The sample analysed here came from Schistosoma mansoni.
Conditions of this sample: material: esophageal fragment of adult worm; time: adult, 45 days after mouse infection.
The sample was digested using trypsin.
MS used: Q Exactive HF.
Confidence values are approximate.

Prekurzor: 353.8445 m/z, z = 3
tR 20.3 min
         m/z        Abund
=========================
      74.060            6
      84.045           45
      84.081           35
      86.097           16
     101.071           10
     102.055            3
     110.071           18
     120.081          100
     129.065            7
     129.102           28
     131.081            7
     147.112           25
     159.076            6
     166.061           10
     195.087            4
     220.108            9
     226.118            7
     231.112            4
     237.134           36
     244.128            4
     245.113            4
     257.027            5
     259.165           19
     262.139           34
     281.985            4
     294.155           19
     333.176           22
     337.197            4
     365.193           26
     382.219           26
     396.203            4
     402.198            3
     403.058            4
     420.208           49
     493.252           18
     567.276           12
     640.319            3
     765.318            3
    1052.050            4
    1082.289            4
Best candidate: VHGAQFSADK
Posterior probability: 0.99
Mass error: -2.7 ppm
Matched intensity: 82%
Bonds covered: 8 of 9
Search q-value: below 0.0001
Protein: 26S proteasome regulatory subunit RPN3 (G4LV41)
Position in protein: 243-252
Species: Schistosoma mansoni
Measured neutral mass: 1058.512 Da
Annotated peaks: 147.112 y1, 74.060 y1++, 262.139 y2, 333.176 y3, 420.208 y4, 567.276 y5, 237.134 b2, 294.155 b3, 365.193 b4, 493.252 b5, 640.319 b6, 129.102 y1-H2O, 244.128 y2-H2O, 245.113 y2-NH3, 402.198 y4-H2O, 337.197 a4, 129.065 internal GA, 131.081 internal SA-CO, 159.076 internal SA, 195.087 internal HG, 84.045 imm(Q-NH3), 84.081 imm(K-NH3), 101.071 imm(Q), 110.071 imm(H), 120.081 imm(F)